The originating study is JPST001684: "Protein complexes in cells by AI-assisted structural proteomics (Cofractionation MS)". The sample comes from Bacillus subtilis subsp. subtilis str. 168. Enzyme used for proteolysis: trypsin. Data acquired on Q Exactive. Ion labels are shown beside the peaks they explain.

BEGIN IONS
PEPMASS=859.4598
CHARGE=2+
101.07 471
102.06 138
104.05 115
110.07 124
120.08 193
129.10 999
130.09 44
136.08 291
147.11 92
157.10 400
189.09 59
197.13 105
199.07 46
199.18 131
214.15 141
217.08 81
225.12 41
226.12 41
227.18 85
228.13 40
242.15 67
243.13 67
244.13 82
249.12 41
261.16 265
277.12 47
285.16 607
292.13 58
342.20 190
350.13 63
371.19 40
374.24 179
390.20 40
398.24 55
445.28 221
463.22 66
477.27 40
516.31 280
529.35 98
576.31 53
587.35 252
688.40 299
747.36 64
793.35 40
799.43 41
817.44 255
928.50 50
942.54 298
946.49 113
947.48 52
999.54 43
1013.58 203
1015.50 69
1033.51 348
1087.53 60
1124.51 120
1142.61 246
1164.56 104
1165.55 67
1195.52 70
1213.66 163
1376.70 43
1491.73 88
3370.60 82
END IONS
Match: not identified
Neutral mass: 1716.905 Da